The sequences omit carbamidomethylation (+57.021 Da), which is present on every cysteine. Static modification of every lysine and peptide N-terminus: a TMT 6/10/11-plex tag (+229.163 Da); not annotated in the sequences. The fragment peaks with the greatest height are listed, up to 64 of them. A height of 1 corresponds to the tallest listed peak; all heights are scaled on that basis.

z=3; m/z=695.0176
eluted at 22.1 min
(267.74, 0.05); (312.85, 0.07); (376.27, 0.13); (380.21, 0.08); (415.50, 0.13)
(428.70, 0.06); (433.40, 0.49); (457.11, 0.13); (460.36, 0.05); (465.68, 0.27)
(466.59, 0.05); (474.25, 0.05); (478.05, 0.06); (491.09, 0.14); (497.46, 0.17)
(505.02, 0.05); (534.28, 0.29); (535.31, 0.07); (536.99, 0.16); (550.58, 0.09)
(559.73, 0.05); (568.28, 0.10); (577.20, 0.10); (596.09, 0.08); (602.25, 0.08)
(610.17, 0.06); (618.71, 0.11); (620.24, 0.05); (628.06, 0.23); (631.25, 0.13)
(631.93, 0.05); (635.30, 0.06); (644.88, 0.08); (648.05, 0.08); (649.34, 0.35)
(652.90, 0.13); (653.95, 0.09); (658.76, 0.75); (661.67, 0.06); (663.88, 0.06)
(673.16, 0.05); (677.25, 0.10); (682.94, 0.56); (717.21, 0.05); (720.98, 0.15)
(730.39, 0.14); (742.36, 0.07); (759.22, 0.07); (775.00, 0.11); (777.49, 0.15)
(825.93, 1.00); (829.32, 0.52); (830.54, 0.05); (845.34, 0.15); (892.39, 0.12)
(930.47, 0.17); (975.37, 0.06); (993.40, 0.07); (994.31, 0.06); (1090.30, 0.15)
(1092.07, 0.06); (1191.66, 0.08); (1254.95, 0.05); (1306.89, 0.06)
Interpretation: DGSLQVTCTDQDTGK, 0.99
Elemental formula: C79[13C]8H145N21[15N]2O33S; Theoretical neutral mass: 2082.0305 Da; Mass error: +0.2 ppm; Protein match: Heat shock 70 kDa protein 14 (Hspa14, Q99M31)
Fragment annotation:
(267.74, 0.05) [y3²⁺]; (312.85, 0.07) [unknown]; (376.27, 0.13) [y1]; (380.21, 0.08) [unknown]; (415.50, 0.13) [unknown]
(428.70, 0.06) [unknown]; (433.40, 0.49) [y2]; (457.11, 0.13) [unknown]; (460.36, 0.05) [unknown]; (465.68, 0.27) [b7²⁺]
(466.59, 0.05) [unknown]; (474.25, 0.05) [unknown]; (478.05, 0.06) [unknown]; (491.09, 0.14) [unknown]; (497.46, 0.17) [y7²⁺]
(505.02, 0.05) [unknown]; (534.28, 0.29) [y3]; (535.31, 0.07) [y3 13C]; (536.99, 0.16) [b8-H2O²⁺]; (550.58, 0.09) [unknown]
(559.73, 0.05) [unknown]; (568.28, 0.10) [y8-H2O²⁺]; (577.20, 0.10) [y8²⁺]; (596.09, 0.08) [unknown]; (602.25, 0.08) [b4]
(610.17, 0.06) [unknown]; (618.71, 0.11) [y9-H2O²⁺]; (620.24, 0.05) [unknown]; (628.06, 0.23) [y9²⁺]; (631.25, 0.13) [y4-H2O]
(631.93, 0.05) [unknown]; (635.30, 0.06) [unknown]; (644.88, 0.08) [b10-H2O²⁺]; (648.05, 0.08) [unknown]; (649.34, 0.35) [y4]
(652.90, 0.13) [unknown]; (653.95, 0.09) [unknown]; (658.76, 0.75) [unknown]; (661.67, 0.06) [unknown]; (663.88, 0.06) [unknown]
(673.16, 0.05) [unknown]; (677.25, 0.10) [y10²⁺]; (682.94, 0.56) [unknown]; (717.21, 0.05) [unknown]; (720.98, 0.15) [unknown]
(730.39, 0.14) [b5]; (742.36, 0.07) [unknown]; (759.22, 0.07) [unknown]; (775.00, 0.11) [unknown]; (777.49, 0.15) [y5]
(825.93, 1.00) [b13²⁺]; (829.32, 0.52) [b6]; (830.54, 0.05) [unknown]; (845.34, 0.15) [b14-H2O²⁺]; (892.39, 0.12) [y6]
(930.47, 0.17) [b7]; (975.37, 0.06) [unknown]; (993.40, 0.07) [y7]; (994.31, 0.06) [unknown]; (1090.30, 0.15) [unknown]
(1092.07, 0.06) [unknown]; (1191.66, 0.08) [b9]; (1254.95, 0.05) [unknown]; (1306.89, 0.06) [unknown]

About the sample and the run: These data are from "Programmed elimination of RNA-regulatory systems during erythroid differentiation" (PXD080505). Species in the dataset: Homo sapiens and Mus musculus. Conditions of this sample: material: sorted blood reticulocytes; method: TMT multiplexed, SPS-MS3 with FAIMS; fraction: BPRP fraction 08. Digestion was done with trypsin. Dissociation method: CID. Low-resolution MS/MS; allow 0.5 m/z on fragment masses.